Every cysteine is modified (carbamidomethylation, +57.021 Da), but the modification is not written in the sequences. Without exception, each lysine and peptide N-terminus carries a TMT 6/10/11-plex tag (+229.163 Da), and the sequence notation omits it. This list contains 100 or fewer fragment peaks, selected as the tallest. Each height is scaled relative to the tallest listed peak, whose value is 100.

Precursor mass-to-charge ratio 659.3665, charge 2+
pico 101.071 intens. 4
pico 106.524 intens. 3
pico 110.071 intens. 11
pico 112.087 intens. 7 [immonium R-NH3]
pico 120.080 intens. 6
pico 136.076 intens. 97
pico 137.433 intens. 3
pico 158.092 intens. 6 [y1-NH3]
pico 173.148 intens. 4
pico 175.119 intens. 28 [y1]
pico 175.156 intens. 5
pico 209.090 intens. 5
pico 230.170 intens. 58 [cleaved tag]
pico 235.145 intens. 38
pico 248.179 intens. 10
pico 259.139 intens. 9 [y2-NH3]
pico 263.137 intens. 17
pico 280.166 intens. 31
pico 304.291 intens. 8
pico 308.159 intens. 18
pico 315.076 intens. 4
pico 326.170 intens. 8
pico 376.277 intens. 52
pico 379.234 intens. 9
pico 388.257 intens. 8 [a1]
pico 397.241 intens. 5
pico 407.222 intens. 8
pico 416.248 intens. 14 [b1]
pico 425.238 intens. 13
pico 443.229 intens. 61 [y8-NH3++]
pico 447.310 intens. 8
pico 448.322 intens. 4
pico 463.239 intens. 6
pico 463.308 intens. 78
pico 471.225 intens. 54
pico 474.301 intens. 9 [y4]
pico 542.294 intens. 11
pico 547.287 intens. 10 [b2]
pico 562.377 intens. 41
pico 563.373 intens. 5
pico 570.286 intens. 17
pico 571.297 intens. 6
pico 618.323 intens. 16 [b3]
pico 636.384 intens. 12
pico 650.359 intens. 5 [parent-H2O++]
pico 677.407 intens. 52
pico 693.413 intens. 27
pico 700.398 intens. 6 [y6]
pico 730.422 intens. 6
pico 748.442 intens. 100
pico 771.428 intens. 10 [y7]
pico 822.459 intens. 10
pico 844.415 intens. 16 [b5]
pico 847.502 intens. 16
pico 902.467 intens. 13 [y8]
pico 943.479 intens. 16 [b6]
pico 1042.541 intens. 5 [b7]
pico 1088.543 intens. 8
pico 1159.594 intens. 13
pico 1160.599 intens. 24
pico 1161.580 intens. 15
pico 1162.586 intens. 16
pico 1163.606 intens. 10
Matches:
#1 WMAPEVVTR - secure
PTMs: only the fixed ones | Formula: C57[13C]4H97N14[15N]O15S | Calculated mass: 1316.7114 Da | Precursor error: +5.4 ppm | Explained intensity: 25% | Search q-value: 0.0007 | Specificity: one end was not made by the enzyme

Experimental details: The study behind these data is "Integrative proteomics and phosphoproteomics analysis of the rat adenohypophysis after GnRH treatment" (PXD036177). The specimen is from Rattus norvegicus. The sample: material: adenohypophysis; multiplexed conditions: negative control and GnRH (gonadorelin) treated. Digestion protease: trypsin. The measurements used Q Exactive HF as the mass spectrometer and HCD for fragmentation.